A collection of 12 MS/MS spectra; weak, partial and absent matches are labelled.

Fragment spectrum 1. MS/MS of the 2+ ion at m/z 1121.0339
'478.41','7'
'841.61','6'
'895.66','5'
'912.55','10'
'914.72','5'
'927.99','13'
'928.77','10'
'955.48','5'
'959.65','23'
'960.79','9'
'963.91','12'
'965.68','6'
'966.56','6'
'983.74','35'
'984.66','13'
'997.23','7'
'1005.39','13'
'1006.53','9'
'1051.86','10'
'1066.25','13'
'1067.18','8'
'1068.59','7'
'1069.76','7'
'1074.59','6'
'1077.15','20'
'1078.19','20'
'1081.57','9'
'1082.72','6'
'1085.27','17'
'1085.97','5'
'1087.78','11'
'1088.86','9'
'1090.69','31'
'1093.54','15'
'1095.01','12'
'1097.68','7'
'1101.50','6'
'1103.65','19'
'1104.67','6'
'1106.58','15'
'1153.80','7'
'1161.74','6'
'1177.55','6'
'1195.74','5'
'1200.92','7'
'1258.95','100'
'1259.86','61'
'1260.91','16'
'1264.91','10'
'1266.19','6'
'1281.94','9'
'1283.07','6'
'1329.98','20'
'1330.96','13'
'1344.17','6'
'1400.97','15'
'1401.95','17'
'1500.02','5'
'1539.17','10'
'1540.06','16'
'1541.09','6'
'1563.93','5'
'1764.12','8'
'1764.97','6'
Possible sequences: {"EGEAPEEVAAPGPVDDSLPSFK": 0.90}
Monoisotopic mass: 2240.0485 Da
What each peak is: 1258.95 y12; 1259.86 y12 isotope; 983.74 b10; 1329.98 y13; 1401.95 y14 isotope; 1400.97 y14; 1330.96 y13 isotope; 984.66 b10 isotope; 963.91 y19(2+); 1087.78 y10-17; 912.55 b9; 1764.12 b18; 478.41 y4; 841.61 b8; 965.68 b10-18; 1764.97 b18 isotope; 1161.74 y11; 1500.02 y15; 1563.93 b16; 895.66 b9-17

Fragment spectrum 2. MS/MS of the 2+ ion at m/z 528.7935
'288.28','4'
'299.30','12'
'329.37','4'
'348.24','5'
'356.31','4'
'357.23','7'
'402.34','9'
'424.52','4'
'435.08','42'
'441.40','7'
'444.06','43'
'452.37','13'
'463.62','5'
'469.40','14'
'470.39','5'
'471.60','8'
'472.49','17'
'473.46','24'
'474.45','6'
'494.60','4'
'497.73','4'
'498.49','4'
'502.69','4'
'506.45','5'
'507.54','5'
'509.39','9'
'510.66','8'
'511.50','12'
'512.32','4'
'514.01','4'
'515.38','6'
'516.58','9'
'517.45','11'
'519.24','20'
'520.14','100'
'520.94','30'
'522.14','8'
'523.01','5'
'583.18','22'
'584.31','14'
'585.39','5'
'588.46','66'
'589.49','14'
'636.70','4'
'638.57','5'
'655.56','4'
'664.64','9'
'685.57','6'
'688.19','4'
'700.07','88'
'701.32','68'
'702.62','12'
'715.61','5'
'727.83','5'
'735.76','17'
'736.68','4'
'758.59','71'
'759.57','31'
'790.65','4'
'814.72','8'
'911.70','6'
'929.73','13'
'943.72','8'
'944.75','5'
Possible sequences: {"LGQGLDANLR": 0.99}
Monoisotopic mass: 1055.5724 Da
What each peak is: 520.14 parent-18(2+); 758.59 y7; 588.46 y5; 444.06 y8(2+); 759.57 y7 isotope; 473.46 y4; 472.49 y9(2+); 589.49 y5 isotope; 469.40 b5; 452.37 b5-17; 299.30 b3; 402.34 y3; 943.72 y9; 441.40 a5; 474.45 y4 isotope; 944.75 y9 isotope; 638.57 b7-17; 470.39 b5 isotope; 356.31 b4; 288.28 y2; 655.56 b7

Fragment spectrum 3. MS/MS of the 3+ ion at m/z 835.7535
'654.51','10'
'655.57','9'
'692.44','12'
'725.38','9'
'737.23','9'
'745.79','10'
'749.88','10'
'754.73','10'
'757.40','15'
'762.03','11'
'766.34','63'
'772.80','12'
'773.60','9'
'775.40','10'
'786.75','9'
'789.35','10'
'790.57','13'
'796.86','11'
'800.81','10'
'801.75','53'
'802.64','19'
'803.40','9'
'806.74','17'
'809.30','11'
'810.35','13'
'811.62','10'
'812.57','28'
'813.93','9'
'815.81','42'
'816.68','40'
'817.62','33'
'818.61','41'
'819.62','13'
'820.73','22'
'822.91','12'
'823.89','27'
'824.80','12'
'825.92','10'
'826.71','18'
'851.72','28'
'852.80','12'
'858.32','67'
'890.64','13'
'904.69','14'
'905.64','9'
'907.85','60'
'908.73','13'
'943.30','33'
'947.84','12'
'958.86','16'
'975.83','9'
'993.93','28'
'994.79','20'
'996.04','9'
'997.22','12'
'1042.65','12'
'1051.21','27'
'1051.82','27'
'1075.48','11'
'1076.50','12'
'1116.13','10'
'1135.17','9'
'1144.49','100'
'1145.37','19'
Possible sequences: {"AFGEDTAVLAGDAMLSLAFEHIAR": 0.90}
Monoisotopic mass: 2504.2370 Da
What each peak is: 1144.49 y22(2+); 858.32 y16(2+) or b18-18(2+); 766.34 y14(2+) or b16-18(2+); 907.85 y17(2+); 801.75 y15(2+); 943.30 y18(2+); 1051.21 y20(2+); 775.40 b16(2+)

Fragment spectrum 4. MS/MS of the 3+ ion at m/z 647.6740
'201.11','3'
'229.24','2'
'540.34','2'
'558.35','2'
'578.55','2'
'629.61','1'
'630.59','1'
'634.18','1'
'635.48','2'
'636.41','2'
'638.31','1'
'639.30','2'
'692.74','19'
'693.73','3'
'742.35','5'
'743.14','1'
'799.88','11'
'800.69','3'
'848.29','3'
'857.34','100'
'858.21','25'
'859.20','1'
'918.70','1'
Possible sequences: {"DLDDVVEALDEEIPIKK": 0.90}
Monoisotopic mass: 1939.9990 Da
What each peak is: 857.34 y15(2+) or b8; 692.74 y12(2+); 799.88 y14(2+); 742.35 y13(2+); 848.29 y15-18(2+); 201.11 a2; 558.35 b5; 229.24 b2

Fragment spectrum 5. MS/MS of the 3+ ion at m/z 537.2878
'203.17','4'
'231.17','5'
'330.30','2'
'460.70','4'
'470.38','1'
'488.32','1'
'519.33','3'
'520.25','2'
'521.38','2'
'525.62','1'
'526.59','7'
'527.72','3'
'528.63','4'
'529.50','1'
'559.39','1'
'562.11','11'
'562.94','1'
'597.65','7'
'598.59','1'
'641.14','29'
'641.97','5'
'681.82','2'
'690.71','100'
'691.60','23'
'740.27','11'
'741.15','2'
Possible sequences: {"MVVSAAGAVNHDALVR": 0.90}
Monoisotopic mass: 1608.8406 Da
What each peak is: 690.71 y14(2+); 641.14 y13(2+); 740.27 y15(2+); 562.11 y11(2+); 526.59 y10(2+); 597.65 y12(2+); 231.17 b2; 203.17 a2; 519.33 b11(2+); 330.30 b3

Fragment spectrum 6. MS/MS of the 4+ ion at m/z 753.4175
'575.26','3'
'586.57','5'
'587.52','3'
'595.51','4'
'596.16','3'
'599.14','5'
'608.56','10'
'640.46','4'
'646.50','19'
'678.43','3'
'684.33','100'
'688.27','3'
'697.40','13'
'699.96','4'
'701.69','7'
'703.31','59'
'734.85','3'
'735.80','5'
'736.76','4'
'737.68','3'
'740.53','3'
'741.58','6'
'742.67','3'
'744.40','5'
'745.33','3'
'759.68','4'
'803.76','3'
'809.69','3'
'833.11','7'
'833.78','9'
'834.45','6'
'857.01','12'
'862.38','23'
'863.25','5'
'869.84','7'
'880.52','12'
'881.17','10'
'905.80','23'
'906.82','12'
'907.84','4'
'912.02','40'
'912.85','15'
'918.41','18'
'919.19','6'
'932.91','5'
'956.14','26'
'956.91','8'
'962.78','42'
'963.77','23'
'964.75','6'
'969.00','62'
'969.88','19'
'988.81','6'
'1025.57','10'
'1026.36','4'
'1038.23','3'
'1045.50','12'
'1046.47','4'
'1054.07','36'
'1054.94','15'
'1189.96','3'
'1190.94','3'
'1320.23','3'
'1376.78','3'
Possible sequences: {"VVLVGDAAHTVHPLAGQGVNLGFGDAAALIK": 0.99}
Monoisotopic mass: 3009.6400 Da
What each peak is: 969.00 b20(2+); 962.78 y10; 1054.07 b22(2+); 905.80 y9; 862.38 b18(2+); 646.50 b20(3+); 880.52 b28(3+); 833.78 b17(2+); 701.69 y7; 586.57 y6; 1189.96 y12

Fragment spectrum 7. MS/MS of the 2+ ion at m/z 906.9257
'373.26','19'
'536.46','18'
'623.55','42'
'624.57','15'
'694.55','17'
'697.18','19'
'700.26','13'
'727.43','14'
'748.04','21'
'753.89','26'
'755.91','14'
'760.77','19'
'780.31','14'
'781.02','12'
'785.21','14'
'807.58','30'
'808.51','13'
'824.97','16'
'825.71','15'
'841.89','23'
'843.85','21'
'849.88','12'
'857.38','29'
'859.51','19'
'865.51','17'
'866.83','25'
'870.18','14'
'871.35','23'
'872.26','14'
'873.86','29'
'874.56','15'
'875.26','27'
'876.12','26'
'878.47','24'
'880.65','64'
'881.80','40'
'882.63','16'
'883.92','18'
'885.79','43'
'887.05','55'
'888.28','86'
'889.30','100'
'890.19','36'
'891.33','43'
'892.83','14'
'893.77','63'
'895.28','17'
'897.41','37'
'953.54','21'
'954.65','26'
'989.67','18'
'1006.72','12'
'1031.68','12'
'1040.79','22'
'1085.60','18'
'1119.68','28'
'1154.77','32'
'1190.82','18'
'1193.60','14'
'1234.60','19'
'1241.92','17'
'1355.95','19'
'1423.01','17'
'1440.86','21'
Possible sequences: {"AQEENSSIM(ox)LASYPTR": 0.99}
Monoisotopic mass: 1811.8360 Da
What each peak is: 623.55 y5; 1154.77 y10; 807.58 y7; 1119.68 b10; 954.65 y8; 1440.86 b13; 859.51 b8; 373.26 y3; 1355.95 y12; 536.46 y4; 1190.82 b11; 694.55 y6; 624.57 y5 isotope; 808.51 y7 isotope

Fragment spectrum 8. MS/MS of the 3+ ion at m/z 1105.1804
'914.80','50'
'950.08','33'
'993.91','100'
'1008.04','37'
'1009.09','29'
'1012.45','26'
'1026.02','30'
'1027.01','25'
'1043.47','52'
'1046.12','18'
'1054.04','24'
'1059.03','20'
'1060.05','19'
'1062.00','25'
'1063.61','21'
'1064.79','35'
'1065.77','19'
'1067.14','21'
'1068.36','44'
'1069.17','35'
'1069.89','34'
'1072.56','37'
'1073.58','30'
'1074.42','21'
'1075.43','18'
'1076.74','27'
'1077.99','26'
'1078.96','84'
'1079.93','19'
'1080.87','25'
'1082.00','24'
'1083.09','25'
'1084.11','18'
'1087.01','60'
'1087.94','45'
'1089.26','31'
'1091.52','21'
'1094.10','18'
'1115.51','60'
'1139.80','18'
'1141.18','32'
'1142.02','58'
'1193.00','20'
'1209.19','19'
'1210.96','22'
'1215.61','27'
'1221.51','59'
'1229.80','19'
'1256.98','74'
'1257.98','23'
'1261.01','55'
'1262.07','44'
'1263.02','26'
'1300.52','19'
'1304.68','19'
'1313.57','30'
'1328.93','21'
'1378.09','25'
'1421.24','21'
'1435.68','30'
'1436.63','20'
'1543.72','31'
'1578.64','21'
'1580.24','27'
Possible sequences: {"EVEDSELADVAAVSAGNNYEIGDM(ox)IAEAMKR": 0.45, "EVEDSELADVAAVSAGNNYEIGDMIAEAM(ox)KR": 0.40}
Localization is not certain.
What each peak is for the leading candidate: 993.91 y18(2+); 1078.96 y20(2+); 1256.98 y24(2+); 1221.51 y23(2+); 1043.47 y19(2+); 914.80 y16(2+); 950.08 y17(2+); 1089.26 b21(2+); 1421.24 y27(2+)

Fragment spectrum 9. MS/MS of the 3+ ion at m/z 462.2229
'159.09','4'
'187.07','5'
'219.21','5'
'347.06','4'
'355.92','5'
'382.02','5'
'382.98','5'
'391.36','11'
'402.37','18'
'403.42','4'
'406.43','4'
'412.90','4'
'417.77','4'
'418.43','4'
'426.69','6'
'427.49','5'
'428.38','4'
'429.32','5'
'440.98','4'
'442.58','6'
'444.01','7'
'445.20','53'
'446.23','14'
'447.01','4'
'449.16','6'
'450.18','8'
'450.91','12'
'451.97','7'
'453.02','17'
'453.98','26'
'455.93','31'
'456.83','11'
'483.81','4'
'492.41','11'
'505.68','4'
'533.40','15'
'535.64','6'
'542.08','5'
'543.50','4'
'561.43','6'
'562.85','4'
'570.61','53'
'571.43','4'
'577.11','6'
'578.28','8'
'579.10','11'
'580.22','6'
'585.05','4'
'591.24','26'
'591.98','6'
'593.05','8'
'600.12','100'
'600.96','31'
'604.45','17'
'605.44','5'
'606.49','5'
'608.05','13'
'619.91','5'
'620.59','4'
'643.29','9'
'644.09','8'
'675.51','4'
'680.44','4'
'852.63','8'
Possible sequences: {"SVEHQEAAMPTGK": 0.99}
Monoisotopic mass: 1383.6453 Da
What each peak is: 600.12 y11(2+); 402.37 y4; 604.45 y6; 533.40 y5; 492.41 b9(2+); 391.36 b7(2+); 852.63 b8; 355.92 b6(2+); 605.44 y6 isotope; 619.91 b12(2+); 675.51 y7; 403.42 y4 isotope

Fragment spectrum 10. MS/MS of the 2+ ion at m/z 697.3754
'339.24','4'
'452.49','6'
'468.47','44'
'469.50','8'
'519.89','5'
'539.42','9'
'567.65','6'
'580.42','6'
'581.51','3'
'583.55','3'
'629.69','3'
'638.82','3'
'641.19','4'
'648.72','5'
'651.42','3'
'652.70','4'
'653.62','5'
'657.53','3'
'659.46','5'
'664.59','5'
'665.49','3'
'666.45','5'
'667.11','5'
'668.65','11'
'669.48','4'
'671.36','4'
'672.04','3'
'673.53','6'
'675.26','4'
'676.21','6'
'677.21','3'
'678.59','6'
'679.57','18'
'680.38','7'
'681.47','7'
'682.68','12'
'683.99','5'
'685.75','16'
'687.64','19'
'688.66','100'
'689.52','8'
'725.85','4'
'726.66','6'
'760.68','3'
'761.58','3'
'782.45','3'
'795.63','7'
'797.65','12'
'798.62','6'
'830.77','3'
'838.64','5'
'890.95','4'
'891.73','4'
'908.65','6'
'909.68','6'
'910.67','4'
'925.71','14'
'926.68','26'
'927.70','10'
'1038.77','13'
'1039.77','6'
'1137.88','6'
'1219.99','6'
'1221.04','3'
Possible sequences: {"QGAVLQEEAPPVR": 0.99}
Monoisotopic mass: 1392.7361 Da
What each peak is: 688.66 parent-18(2+); 468.47 y4; 926.68 b9; 925.71 y8; 1038.77 y9; 797.65 y7; 668.65 y6; 927.70 b9 isotope; 539.42 y5; 469.50 b5; 798.62 y7 isotope; 452.49 b5-17; 1039.77 y9 isotope; 580.42 b6-17; 726.66 b7; 1137.88 y10; 838.64 b8-17; 669.48 y6 isotope

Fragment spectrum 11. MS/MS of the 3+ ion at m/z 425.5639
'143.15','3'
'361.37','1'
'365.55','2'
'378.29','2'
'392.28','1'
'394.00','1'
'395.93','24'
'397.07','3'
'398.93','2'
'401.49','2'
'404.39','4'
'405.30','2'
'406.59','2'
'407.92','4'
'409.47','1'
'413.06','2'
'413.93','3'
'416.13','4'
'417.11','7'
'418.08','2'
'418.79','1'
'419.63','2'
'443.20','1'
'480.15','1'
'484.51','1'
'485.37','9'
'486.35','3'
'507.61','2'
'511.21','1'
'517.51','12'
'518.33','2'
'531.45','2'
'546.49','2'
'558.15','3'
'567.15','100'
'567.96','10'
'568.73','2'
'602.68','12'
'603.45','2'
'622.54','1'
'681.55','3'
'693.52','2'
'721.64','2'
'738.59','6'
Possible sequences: {"AAVKDPM(ox)QTGLK": 0.99}
Monoisotopic mass: 1273.6700 Da
What each peak is: 567.15 y10(2+); 395.93 y7(2+); 517.51 y9(2+); 602.68 y11(2+); 485.37 b5; 143.15 b2; 486.35 b5 isotope

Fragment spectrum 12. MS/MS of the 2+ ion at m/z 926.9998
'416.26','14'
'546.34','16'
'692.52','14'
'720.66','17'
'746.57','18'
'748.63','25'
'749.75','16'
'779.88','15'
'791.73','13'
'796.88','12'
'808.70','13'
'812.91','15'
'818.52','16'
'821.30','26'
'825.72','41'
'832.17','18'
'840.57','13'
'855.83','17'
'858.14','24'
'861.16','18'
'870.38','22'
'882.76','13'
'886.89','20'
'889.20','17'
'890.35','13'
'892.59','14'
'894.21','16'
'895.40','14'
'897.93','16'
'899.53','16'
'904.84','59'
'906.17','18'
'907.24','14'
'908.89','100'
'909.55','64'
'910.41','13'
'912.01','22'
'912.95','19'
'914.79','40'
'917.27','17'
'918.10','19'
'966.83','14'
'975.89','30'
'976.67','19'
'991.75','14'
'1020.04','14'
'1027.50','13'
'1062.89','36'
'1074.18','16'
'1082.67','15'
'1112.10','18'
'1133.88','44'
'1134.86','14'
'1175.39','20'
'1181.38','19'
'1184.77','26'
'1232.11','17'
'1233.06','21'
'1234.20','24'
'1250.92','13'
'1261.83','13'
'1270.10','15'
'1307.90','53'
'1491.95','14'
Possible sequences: {"FAM(ox)VGVVAALVM(ox)EVVTGK": 0.90}
Monoisotopic mass: 1851.9838 Da
What each peak is: 1133.88 y11; 1062.89 y10; 975.89 b10; 1233.06 y12; 918.10 parent-18(2+); 720.66 b7; 779.88 y7; 991.75 y9; 1134.86 y11 isotope; 692.52 a7; 791.73 b8

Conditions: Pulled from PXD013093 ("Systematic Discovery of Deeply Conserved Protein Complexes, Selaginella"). This one is from Selaginella moellendorffii. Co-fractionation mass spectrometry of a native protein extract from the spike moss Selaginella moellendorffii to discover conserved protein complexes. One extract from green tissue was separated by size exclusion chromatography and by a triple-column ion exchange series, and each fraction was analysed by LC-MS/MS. The proteins had been digested by trypsin. Tandem mass spectra were obtained on Orbitrap Fusion Lumos. Expect fragment mass errors of up to 0.5 m/z.